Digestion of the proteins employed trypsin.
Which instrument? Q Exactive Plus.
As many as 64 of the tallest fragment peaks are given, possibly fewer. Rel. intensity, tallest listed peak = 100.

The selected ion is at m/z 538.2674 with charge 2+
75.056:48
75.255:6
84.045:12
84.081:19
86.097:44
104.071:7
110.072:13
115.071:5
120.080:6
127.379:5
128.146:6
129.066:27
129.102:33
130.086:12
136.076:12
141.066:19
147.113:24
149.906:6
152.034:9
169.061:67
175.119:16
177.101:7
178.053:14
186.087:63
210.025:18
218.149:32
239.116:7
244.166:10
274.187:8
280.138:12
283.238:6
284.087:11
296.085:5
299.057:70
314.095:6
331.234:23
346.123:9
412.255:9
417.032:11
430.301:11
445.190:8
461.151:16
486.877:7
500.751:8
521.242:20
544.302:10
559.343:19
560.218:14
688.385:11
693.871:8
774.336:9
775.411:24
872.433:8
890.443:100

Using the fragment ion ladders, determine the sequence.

The 2+ precursor at m/z 538.2674 corresponds to a neutral mass of 1074.520 Da.

y fragments, read from the C-terminus, starting with one water and one proton (19.018):
y1 147.113: +128.095 = K
y2 218.149: +71.036 = A
y3 331.234: +113.085 = L/I
y4 430.301: +99.067 = V
y5 559.343: +129.042 = E
y6 688.385: +129.042 = E
y7 775.411: +87.026 = S
y8 890.443: +115.032 = D
The gap from the last y ion to the whole peptide (MH+) is 185.08, which corresponds to a gap consistent with A + N, or G + Q

Together the steps give {185.08}DSEEVLAK, with each open stretch written as its mass. Any L could be I.

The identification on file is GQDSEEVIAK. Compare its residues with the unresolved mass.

Gap 185.08 -> GQ (185.080)
Total: 1074.519 Da calculated, 1074.520 Da from the precursor.

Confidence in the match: 0.99
Matched peaks: {"147.113": "y1", "218.149": "y2", "331.234": "y3", "430.301": "y4", "559.343": "y5", "688.385": "y6", "775.411": "y7", "890.443": "y8", "186.087": "b2", "129.102": "y1-H2O", "130.086": "y1-NH3", "872.433": "y8-H2O", "500.751": "y9-H2O(2+)", "169.061": "b2-NH3", "284.087": "b3-NH3", "346.123": "internal-SEE", "445.190": "internal-SEEV", "461.151": "internal-DSEE", "84.045": "imm E-H2O", "84.081": "imm K-NH3", "86.097": "imm L/I"}